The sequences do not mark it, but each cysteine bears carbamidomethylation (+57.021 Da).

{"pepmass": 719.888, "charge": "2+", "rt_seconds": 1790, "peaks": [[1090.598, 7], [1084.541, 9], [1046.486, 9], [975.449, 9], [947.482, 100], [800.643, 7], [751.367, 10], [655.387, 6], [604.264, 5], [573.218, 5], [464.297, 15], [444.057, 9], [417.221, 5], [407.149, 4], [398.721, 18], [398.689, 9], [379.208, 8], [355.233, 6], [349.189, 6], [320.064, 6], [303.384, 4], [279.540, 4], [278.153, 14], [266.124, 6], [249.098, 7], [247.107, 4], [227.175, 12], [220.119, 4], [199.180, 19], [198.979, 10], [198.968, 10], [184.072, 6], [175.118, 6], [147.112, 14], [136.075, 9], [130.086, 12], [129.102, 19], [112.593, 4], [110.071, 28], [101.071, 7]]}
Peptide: IIQHPVTTEAAMK
Chance of being right: 99%
Other candidates: none
Formula: C63H107N17O19S
Calculated monoisotopic mass: 1437.7650 Da
Share of listed intensity explained: 59%
Bond coverage: 7 of 12
From protein: Putative 60s ribosomal protein L23a (G4V6P4)
Protein positions: 117-129
Explained peaks: 101.07: imm. Q, 110.07: imm. H, 129.10: y1-H2O, 130.09: y1-NH3, 147.11: y1, 199.18: a2, 227.18: b2, 266.12: int(QH), 278.15: y2, 349.19: y3, 355.23: b3, 379.21: int(IQH), 751.37: y7, 947.48: y9, 1084.54: y10

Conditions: Origin (species): Schistosoma mansoni. Conditions of this sample: material: esophageal fragment of adult worm; time: adult, 45 days after mouse infection. The enzyme used for digestion was trypsin. Measured on Q Exactive HF.